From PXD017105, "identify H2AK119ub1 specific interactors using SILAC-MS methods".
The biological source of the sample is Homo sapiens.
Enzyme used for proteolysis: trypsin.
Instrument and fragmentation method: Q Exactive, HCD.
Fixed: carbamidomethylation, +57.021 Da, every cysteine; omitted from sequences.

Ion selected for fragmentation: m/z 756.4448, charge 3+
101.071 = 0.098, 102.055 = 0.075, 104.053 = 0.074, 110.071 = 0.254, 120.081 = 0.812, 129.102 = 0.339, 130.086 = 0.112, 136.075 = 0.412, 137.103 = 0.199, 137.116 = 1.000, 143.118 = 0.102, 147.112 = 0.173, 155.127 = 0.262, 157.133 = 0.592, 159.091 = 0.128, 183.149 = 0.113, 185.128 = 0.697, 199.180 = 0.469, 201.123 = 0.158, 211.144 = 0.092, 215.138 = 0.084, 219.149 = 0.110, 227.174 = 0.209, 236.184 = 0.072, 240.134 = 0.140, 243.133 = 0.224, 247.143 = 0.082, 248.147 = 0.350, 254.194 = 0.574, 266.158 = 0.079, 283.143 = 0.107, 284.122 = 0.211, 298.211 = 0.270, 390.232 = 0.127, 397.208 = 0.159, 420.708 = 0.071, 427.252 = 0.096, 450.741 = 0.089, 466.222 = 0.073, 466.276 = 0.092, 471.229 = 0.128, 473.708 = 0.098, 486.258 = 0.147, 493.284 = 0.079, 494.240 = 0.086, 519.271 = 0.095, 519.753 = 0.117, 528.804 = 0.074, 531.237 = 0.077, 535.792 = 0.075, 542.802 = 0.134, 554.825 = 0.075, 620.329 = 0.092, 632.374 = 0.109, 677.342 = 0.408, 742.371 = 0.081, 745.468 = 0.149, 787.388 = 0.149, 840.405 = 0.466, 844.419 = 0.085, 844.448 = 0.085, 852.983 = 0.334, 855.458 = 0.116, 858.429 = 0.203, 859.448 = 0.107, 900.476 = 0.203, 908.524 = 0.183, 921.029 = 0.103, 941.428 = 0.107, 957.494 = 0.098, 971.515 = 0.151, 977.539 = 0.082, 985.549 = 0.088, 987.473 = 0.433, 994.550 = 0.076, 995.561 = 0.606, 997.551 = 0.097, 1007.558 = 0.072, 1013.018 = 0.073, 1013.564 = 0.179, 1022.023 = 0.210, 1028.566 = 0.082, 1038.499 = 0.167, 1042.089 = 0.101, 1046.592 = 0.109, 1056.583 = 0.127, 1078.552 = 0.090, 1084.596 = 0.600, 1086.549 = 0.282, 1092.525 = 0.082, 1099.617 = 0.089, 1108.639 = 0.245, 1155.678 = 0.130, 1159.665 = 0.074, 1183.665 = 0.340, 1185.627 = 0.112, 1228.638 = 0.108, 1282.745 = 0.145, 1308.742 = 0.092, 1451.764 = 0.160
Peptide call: ALLEK[+8.0142]PGELSLLSYIR[+10.0083]PDVK[+8.0142]
Probability: 0.99
Monoisotopic mass: 2266.3147 Da
Precursor error: -0.9 ppm
Share of listed intensity explained: 37%
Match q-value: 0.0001
Protein's organism: Homo sapiens
Fragment matches: 102.055 is imm E, 136.075 is imm Y, 137.116 is y1-H2O, 155.127 is y1, 157.133 is a2, 185.128 is b2, 236.184 is y2-H2O, 254.194 is y2, 284.122 is PGE internal, 298.211 is b3, 397.208 is PGEL internal, 427.252 is b4, 466.276 is y4, 554.825 is y9 2+, 632.374 is y5, 745.468 is y6, 852.983 is y15 2+, 908.524 is y7, 921.029 is y16 2+, 977.539 is y8-H2O, 985.549 is y17 2+, 995.561 is y8, 1007.558 is b18 2+, 1028.566 is b10-H2O, 1042.089 is y18 2+, 1046.592 is b10, 1108.639 is y9, 1159.665 is b11, 1308.742 is y11